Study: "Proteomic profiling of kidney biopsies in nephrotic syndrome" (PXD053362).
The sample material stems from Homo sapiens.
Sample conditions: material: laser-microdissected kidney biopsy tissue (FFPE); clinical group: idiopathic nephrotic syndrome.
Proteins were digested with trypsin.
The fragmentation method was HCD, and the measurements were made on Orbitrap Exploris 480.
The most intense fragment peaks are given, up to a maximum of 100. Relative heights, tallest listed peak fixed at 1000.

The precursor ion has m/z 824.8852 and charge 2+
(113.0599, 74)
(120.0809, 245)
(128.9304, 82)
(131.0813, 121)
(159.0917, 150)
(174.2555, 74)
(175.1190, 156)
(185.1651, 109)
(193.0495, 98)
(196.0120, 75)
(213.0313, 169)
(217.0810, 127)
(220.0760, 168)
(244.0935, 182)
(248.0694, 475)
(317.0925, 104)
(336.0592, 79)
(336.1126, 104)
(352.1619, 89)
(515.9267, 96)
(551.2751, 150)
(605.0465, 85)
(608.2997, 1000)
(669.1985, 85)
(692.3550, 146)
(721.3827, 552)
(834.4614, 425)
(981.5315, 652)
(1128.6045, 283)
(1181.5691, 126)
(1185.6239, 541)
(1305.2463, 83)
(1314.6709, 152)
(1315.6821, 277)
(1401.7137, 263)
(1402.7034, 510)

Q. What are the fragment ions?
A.
175.1190 y(1) +R
551.2751 y(5)
608.2997 y(6) +G
721.3827 y(7) +I
834.4614 y(8) +L
981.5315 y(9) +F
1128.6045 y(10) +F
1185.6239 y(11) +G
1314.6709 y(12) +E
1401.7137 y(13) +S
248.0694 b(2) +SC(cam)
692.3550 y(13)-18^2
317.0925 b(3)-18
220.0760 a(2)
217.0810 int SE
120.0809 imm. F

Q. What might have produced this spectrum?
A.
1. SC(cam)SEGFFLIGSTTSR: 0.99

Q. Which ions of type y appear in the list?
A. y1, y5, y6, y7, y8, y9, y10, y11, y12 and y13.

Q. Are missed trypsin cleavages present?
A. The peptide contains none.

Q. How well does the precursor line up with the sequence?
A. Calculated m/z: 824.8854; error: -0.3 ppm.